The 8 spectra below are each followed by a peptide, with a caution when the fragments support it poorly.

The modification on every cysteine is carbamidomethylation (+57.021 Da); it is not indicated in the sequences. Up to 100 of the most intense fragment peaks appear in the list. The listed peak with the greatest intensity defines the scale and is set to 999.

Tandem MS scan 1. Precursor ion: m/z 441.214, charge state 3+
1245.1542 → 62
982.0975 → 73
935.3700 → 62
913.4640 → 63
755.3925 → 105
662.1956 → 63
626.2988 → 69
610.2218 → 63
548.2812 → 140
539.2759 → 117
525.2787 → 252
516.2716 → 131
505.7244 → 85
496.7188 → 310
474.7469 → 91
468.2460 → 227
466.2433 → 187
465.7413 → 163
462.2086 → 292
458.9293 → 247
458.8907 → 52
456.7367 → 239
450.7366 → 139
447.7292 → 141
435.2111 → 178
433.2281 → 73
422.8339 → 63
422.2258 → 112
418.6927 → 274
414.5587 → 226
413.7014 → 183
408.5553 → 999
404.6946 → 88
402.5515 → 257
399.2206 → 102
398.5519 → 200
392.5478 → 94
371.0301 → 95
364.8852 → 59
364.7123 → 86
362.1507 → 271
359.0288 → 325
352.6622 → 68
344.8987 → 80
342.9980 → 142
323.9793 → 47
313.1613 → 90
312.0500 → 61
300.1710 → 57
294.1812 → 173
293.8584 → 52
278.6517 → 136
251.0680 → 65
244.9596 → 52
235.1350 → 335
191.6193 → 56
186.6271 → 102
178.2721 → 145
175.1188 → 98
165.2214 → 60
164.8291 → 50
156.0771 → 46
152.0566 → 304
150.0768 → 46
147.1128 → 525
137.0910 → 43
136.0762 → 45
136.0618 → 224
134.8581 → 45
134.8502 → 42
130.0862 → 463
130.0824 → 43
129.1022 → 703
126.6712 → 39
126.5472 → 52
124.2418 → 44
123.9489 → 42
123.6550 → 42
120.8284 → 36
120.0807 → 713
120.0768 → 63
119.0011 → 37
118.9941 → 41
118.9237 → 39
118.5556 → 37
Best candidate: RRS(+79.97)SSSISSFK
Confidence: likely
Other contenders: RRSS(+79.97)SSISSFK (long shot)
The site of the modification is ambiguous.
Assignments (first sequence):
408.56	prec-H3PO4+++
120.08	immonium F
129.10	y(1)-H2O+
147.11	y(1)+
130.09	y(1)-NH3+
235.14	b(4)-H3PO4++
496.72	y(9)-NH3++
462.21	b(3)-H2O+
418.69	b(7)-H2O++
362.15	b(6)-H2O++
468.25	y(4)+
466.24	b(9)-H3PO4++ M+1
435.21	prec-H2O+++
294.18	y(2)+
465.74	b(9)-H3PO4++
278.65	b(5)-H3PO4++
539.28	b(10)-H3PO4++
422.23	b(8)-H3PO4++
755.39	y(7)+
505.72	b(9)-H2O++
191.62	b(3)-H3PO4++

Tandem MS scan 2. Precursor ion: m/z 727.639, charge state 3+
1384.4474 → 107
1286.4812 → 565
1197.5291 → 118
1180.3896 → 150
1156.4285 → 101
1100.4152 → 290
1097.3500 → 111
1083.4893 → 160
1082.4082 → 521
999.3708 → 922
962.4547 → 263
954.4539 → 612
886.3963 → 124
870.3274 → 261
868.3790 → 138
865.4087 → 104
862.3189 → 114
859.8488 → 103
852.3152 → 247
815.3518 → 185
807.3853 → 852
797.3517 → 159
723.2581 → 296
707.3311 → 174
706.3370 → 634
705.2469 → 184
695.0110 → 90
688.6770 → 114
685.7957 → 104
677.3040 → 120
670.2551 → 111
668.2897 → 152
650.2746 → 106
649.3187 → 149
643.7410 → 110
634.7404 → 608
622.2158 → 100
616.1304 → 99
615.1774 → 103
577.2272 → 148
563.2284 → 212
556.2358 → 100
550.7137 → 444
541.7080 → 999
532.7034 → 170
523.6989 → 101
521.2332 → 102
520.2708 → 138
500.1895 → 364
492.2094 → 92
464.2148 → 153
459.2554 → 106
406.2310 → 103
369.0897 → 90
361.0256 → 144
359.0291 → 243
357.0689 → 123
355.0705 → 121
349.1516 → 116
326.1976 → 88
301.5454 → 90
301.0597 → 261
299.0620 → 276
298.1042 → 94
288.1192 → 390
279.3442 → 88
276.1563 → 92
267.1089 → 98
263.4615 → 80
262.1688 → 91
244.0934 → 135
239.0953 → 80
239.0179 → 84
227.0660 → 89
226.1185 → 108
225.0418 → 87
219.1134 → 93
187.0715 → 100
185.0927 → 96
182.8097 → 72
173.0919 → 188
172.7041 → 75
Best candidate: EASPAT(+79.97)EFANEFTGENSTAK
Confidence: toss-up
Other contenders: EAS(+79.97)PATEFANEFTGENSTAK (toss-up)
The site of the modification is ambiguous.
Assignments (first sequence):
807.39	y(8)+
706.34	y(7)+
954.45	y(9)+
288.12	b(3)+
173.09	a(2)+
815.35	b(8)-H3PO4+
707.33	y(7)+ M+1
1083.49	y(10)+
668.29	b(7)-H3PO4+
649.32	y(6)+
520.27	y(5)+
886.40	b(9)-H3PO4+
1197.53	y(11)+
406.23	y(4)+
492.21	internal NEFT

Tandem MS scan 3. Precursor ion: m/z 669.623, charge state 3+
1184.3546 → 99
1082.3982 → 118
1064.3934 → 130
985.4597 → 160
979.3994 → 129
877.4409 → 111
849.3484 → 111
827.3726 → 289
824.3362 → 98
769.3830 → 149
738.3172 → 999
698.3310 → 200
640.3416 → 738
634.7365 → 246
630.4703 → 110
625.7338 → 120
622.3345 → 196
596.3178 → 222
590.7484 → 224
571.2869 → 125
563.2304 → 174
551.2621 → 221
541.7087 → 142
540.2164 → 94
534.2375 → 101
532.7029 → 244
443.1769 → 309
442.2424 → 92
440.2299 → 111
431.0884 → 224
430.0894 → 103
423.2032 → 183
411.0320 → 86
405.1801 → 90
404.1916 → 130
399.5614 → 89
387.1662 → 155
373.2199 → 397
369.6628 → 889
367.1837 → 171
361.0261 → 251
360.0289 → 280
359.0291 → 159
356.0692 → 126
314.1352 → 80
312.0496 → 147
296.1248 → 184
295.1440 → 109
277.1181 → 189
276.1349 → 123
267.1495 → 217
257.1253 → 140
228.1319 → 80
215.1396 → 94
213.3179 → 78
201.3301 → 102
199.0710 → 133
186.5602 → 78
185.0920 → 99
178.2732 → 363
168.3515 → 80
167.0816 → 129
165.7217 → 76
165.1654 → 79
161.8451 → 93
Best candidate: FFQQFEPSEEPTS(+79.97)PTR
Confidence: near certain
Other contenders: none
Assignments:
738.32	y(6)+
369.66	y(6)++
640.34	y(6)-H3PO4+
373.22	y(3)+
443.18	internal EPSE
827.37	b(6)+
590.75	y(10)++
551.26	b(4)+
267.15	a(2)+
698.33	b(5)+
277.12	internal FE
296.12	internal EPS-H2O
423.20	b(3)+
985.46	y(9)-H3PO4+
387.17	internal QFE-H2O
769.38	y(7)-H3PO4+
257.13	internal QQ
404.19	internal FQQ
167.08	internal PS-H2O
276.13	internal FQ
849.35	y(7)-H2O+
295.14	b(2)+
534.24	b(4)-NH3+
185.09	internal PS
540.22	y(4)+
442.24	y(4)-H3PO4+
405.18	internal QFE
314.14	internal EPS

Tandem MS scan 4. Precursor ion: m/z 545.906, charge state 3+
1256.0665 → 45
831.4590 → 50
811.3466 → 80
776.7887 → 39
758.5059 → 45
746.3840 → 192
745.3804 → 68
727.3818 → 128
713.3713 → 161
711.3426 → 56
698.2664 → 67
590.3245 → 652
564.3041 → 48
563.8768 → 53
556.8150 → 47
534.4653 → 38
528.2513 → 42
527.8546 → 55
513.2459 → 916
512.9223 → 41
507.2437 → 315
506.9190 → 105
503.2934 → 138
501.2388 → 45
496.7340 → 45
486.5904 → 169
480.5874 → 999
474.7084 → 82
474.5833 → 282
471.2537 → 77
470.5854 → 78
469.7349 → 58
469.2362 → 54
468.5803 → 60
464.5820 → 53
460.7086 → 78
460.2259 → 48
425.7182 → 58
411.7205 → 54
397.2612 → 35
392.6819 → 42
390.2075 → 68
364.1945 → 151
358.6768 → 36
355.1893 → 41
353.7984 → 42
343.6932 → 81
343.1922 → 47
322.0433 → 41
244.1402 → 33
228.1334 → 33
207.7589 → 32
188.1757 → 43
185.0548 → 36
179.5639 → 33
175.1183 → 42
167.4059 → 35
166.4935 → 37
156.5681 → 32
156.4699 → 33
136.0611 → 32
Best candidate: RSS(+79.97)FAS(+79.97)LHSLQSR
Confidence: likely
Other contenders: RS(+79.97)SFAS(+79.97)LHSLQSR (long shot)
The site of the modification is ambiguous.
Assignments (first sequence):
513.25	prec-H3PO4+++
590.32	y(5)+
364.19	y(6)++
503.29	y(4)+
727.38	y(6)+
474.71	b(8)-H3PO4++
811.35	b(7)-H3PO4+
390.21	y(3)+
698.27	b(6)-H3PO4+
460.23	b(4)-H3PO4+
564.30	y(10)-H3PO4++
175.12	y(1)+
355.19	y(6)-H2O++
244.14	b(2)+

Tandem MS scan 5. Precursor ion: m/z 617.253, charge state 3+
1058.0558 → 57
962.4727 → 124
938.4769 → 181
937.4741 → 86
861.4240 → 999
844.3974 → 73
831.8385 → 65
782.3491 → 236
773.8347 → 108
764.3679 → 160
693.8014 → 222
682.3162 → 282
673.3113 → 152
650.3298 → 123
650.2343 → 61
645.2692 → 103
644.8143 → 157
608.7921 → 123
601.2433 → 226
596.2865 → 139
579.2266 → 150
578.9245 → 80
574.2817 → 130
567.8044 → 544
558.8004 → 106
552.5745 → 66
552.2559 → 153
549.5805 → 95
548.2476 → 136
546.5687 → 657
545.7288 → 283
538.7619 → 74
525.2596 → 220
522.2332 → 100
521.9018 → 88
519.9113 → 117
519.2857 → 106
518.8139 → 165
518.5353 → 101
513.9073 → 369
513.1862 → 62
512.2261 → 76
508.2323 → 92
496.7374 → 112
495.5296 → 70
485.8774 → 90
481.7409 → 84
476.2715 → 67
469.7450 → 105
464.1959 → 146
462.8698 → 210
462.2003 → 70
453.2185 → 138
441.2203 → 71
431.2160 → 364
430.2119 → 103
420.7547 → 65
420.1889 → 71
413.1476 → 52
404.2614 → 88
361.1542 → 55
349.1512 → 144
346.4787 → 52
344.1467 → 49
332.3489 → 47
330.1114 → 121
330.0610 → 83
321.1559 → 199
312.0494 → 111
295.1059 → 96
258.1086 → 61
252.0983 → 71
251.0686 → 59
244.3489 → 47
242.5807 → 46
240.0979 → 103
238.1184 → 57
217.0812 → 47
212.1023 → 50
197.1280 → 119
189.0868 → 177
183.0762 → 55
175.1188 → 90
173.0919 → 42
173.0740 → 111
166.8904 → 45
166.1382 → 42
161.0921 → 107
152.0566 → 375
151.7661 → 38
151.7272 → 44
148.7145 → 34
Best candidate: STSMES(+79.97)ANTPNMDTKR
Confidence: very likely
Other contenders: STS(+79.97)MESANTPNMDTKR (long shot)
The site of the modification is ambiguous.
Assignments (first sequence):
861.42	y(7)+
431.22	y(7)++
782.35	y(14)-H3PO4++
189.09	b(2)+
764.37	y(6)+
673.31	y(12)-H3PO4++
574.28	y(10)++
962.47	y(8)+
608.79	y(11)-H3PO4++
650.33	y(5)+
161.09	a(2)+
519.29	y(4)+
175.12	y(1)+
404.26	y(3)+
481.74	y(8)++
538.76	y(9)++
844.40	y(7)-NH3+
258.11	b(3)-H2O+

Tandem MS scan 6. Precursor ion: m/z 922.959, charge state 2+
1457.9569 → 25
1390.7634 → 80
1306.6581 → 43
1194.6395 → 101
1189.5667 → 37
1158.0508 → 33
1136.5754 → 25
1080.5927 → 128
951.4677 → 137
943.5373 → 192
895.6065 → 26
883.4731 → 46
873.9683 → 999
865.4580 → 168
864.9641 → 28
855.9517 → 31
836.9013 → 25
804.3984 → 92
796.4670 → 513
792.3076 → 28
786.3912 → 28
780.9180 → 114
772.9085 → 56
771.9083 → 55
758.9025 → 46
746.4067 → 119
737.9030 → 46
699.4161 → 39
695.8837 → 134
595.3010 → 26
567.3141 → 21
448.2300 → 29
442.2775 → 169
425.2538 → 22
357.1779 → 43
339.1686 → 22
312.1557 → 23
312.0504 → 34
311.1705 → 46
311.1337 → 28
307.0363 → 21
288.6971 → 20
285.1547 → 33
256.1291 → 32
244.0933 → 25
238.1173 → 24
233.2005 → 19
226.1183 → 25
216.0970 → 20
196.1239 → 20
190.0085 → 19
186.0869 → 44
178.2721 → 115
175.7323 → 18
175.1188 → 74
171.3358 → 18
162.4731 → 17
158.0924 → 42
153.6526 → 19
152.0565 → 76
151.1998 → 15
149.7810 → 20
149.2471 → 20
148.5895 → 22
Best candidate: SVS(+79.97)TPVNHFPASVPGLR
Confidence: toss-up
Other contenders: SVST(+79.97)PVNHFPASVPGLR (toss-up); S(+79.97)VSTPVNHFPASVPGLR (long shot)
The site of the modification is ambiguous.
Assignments (first sequence):
873.97	prec-H3PO4++
796.47	y(8)+
943.54	y(9)+
442.28	y(4)+
951.47	b(9)-H3PO4+
695.88	y(13)++
1080.59	y(10)+
746.41	y(14)++
780.92	y(15)-H3PO4++
1194.64	y(11)+
804.40	b(8)-H3PO4+
1390.76	y(13)+
175.12	y(1)+
311.17	internal PVN
357.18	b(4)-H3PO4+
158.09	y(1)-NH3+
699.42	y(7)+
256.13	b(3)-H3PO4+
448.23	internal PVNH
595.30	internal PVNHF
425.25	y(4)-NH3+

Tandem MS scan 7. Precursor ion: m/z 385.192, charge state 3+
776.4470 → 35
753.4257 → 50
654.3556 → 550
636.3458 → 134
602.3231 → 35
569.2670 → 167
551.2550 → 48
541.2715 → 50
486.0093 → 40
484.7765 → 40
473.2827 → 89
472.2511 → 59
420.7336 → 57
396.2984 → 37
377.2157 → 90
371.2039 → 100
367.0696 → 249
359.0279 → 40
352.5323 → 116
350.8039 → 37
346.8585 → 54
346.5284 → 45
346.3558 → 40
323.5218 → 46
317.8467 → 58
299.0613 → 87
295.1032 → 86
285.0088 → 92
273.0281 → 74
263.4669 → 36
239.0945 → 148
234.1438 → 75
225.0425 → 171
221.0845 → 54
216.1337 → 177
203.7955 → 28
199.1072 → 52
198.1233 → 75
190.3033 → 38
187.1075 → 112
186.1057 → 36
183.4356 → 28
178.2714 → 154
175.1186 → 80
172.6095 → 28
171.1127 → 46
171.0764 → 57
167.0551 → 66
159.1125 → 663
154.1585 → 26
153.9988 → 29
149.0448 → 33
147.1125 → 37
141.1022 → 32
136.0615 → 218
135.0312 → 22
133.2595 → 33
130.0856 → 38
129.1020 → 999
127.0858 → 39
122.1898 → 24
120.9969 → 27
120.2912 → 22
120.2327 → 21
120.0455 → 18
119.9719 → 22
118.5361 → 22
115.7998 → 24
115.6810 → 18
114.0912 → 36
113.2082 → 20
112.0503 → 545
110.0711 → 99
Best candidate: SKSVLS(+79.97)THSK
Confidence: near certain
Other contenders: none
Assignments:
129.10	y(1)-H2O+
654.36	y(6)-H3PO4+
216.13	b(2)+
352.53	prec-H3PO4+++
371.20	y(3)+
110.07	immonium H
377.22	y(7)-H3PO4++
234.14	y(2)+
198.12	b(2)-H2O+
472.25	y(4)+
420.73	y(8)-H3PO4++
199.11	b(2)-NH3+
541.27	y(5)-H3PO4+
753.43	y(7)-H3PO4+
484.78	y(9)-H3PO4++
130.09	y(1)-NH3+
147.11	y(1)+
186.11	y(3)++

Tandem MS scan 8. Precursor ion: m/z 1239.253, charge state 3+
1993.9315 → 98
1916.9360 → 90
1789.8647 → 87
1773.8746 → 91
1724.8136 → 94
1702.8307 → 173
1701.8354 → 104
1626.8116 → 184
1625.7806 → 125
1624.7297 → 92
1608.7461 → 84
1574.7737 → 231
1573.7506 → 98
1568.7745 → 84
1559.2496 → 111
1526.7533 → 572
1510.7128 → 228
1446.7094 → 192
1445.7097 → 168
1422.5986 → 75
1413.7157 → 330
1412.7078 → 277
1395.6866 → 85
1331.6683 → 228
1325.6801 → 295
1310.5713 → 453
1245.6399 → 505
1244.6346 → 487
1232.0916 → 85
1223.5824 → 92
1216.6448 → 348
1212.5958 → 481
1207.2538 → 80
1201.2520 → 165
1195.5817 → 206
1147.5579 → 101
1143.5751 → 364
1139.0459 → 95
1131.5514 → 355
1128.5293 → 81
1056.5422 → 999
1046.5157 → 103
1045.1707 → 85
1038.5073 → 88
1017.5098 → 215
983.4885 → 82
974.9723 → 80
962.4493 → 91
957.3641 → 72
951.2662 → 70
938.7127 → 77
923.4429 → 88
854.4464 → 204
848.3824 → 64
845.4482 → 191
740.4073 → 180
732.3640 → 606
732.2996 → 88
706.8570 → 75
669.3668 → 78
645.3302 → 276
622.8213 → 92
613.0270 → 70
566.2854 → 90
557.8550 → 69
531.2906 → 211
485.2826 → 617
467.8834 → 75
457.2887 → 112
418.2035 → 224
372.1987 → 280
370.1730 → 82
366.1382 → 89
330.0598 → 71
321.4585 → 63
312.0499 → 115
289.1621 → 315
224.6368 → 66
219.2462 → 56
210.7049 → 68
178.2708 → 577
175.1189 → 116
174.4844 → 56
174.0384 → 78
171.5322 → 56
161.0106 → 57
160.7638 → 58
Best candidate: TNRIPSANYNISNQQSGFVNSISS(+79.97)PNLSNLENR
Confidence: toss-up
Other contenders: TNRIPSANYNISNQQSGFVNSIS(+79.97)SPNLSNLENR (toss-up)
The site of the modification is ambiguous.
Assignments (first sequence):
1056.54	y(9)+
485.28	b(4)+
732.36	y(6)+
1526.75	y(14)-H3PO4+
1245.64	b(11)+ M+1
1244.63	b(11)+
1212.60	y(11)-H3PO4+
1310.57	y(11)+
1131.55	b(10)+
1216.64	a(11)+
1413.72	y(13)-H3PO4+ M+1
289.16	y(2)+
1325.68	y(12)-H3PO4+
372.20	b(3)+
1412.71	y(13)-H3PO4+
645.33	y(5)+
1331.67	b(12)+
418.20	y(3)+
1017.51	b(9)+
531.29	y(4)+
854.45	b(8)+
1446.71	b(13)+ M+1
845.45	y(7)+
740.41	b(7)+
1702.83	b(15)+ M+1
1445.71	b(13)+
175.12	y(1)+
457.29	a(4)+
1701.84	b(15)+
1046.52	b(19)++
1624.73	y(14)+
622.82	b(11)++
566.29	b(10)++
1916.94	y(18)-H3PO4+
923.44	b(17)++
370.17	internal PSAN
669.37	b(6)+
706.86	y(13)-H3PO4++

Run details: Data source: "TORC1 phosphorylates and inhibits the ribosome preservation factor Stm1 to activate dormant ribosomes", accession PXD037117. Organisms in this study: Saccharomyces cerevisiae and Homo sapiens. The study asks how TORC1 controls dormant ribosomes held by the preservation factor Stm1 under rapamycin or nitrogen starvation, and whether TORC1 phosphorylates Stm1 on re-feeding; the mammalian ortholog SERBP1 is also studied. Run on Orbitrap Fusion Lumos.